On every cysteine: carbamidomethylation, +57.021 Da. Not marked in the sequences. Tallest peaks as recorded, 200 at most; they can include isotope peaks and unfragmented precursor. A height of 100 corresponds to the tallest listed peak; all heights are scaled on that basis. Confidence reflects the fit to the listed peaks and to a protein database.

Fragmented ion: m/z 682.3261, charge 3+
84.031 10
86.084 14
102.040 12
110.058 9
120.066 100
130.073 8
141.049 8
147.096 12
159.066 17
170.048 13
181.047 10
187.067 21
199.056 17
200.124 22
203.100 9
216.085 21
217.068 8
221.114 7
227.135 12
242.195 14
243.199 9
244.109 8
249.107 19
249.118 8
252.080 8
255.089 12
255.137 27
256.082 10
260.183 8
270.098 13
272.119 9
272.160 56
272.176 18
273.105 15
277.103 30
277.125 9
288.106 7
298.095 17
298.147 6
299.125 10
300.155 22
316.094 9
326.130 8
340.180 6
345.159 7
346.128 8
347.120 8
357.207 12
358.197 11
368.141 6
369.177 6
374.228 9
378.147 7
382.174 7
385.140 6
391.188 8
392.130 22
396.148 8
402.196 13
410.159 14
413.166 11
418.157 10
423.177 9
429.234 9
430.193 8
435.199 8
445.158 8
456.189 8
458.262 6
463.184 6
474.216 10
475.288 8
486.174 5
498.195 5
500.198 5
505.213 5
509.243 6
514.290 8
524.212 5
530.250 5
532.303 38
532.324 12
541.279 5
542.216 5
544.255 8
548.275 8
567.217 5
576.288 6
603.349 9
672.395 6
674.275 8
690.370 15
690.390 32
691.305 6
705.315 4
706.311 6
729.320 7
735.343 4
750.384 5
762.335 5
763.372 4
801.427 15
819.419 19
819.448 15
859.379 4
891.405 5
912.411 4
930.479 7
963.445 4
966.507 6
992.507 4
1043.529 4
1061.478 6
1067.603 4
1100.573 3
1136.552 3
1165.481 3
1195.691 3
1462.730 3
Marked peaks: 532.303 -> y5, 819.419 -> y8, 272.176 -> a2, 690.370 -> y7, 357.207 -> y3-17, 603.349 -> y6, 429.234 -> b3-18, 475.288 -> y4, 514.290 -> y5-18, 458.262 -> y4-17, 576.288 -> b4, 691.305 -> b5, 966.507 -> y9, 1061.478 -> b9-18, 891.405 -> b7, 762.335 -> b6, 735.343 -> y14^2, 1136.552 -> y11-18
Match: WIFEDAESTFESAGTNIK
Certainty: fairly high, 90%
Alternative assignments: nothing close
Modified residues: none
Explained intensity: 14%
Bonds covered: 10 of 17
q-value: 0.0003
Taxon: Bacillus subtilis
Measured neutral mass: 2043.956 Da
Order taken from the database: W1-E4, S8-T9, T15-K18

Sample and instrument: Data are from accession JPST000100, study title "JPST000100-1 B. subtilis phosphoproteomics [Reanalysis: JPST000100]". The biological material was derived from Bacillus subtilis. The sample: extract: phosphopeptide enrichment. Proteins were proteolysed with trypsin. Instrument for these spectra: TripleTOF 5600.